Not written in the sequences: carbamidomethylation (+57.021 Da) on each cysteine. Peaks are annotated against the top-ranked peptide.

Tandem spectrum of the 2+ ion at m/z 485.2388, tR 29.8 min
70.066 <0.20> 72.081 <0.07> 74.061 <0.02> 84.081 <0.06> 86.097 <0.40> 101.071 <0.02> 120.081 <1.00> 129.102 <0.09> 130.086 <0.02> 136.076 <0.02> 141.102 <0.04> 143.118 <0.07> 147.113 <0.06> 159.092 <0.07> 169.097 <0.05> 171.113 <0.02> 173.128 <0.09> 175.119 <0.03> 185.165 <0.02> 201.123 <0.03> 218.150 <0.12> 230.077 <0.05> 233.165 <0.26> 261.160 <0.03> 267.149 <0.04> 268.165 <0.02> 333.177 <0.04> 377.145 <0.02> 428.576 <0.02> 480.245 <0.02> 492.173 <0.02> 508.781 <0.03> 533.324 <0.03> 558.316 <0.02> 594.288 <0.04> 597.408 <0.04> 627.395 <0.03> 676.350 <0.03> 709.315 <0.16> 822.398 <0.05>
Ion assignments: 84.08 (imm. K-NH3), 86.10 (imm. L/I), 120.08 (imm. F), 129.10 (y1-H2O), 130.09 (y1-NH3), 147.11 (y1), 201.12 (y2-NH3), 218.15 (y2), 230.08 (int(DN)), 233.17 (a2), 261.16 (b2), 333.18 (y3), 377.15 (int(DNF)), 480.25 (y4), 492.17 (int(DNFD)), 594.29 (y5), 709.32 (y6), 822.40 (y7)
Interpretation: FLDNFDAK
Confidence in the match: almost certain
Chemical formula: C45H64N10O14; Monoisotopic mass: 968.4603 Da; Share of listed intensity explained: 72%; Species: Acetivibrio thermocellus; Neutral mass: 968.463 Da; Residues whose order the peaks leave open: none

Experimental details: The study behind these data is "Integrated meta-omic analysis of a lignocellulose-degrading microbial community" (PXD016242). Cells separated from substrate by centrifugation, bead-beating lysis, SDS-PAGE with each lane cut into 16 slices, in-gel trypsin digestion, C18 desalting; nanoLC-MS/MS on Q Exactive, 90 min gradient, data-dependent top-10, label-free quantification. Recorded for this sample: organism: SEM1b microbial consortium (Ruminiclostridium thermocellum, Coprothermobacter proteolyticus, Methanothermobacter thermautotrophicus and others); material: cells from culture; medium: spruce cellulose medium; time: 23 h. The proteins had been digested by trypsin. Tandem mass spectra were obtained on Q Exactive by means of HCD fragmentation.